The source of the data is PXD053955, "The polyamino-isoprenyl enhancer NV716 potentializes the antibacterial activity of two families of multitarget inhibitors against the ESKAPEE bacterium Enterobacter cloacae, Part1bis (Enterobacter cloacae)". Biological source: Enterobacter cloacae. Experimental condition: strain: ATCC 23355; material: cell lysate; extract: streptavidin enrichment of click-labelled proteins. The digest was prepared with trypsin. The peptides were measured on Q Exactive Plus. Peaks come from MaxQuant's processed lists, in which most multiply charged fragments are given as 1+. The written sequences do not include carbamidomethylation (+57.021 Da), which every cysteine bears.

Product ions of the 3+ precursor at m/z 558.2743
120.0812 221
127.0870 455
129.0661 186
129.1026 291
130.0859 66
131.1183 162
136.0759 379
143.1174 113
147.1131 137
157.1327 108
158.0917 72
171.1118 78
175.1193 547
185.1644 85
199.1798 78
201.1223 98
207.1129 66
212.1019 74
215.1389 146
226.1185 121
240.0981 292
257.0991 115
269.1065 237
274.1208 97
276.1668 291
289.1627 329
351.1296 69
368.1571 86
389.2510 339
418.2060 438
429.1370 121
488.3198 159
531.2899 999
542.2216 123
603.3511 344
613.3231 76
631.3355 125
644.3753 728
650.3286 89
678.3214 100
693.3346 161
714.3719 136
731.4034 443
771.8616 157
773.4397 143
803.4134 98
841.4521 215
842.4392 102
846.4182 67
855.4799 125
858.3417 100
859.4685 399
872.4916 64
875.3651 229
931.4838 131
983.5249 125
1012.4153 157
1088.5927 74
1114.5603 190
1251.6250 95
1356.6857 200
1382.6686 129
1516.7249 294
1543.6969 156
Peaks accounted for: {"y1-NH3": 158.0917, "y1": 175.1193, "b2": 274.1208, "y2": 289.1627, "y3": 418.2060, "internal-CMH": 429.1370, "y4": 531.2899, "b4": 542.2216, "y5": 644.3753, "y12-NH3++": 771.8616, "y7-NH3": 855.4799, "b7": 858.3417, "y7": 872.4916, "y8-NH3": 983.5249, "b8-NH3": 1012.4153, "y9-NH3": 1114.5603, "y10-NH3": 1251.6250, "y11-NH3": 1382.6686}
Interpretation: LCMHMQGK(+43.01)LLENR
Certainty: probable
Not ruled out: none close
Monoisotopic mass: 1671.8007 Da
Precursor error: +0.2 ppm
Explained intensity: 36%
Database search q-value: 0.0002
Measured neutral mass: 1671.801 Da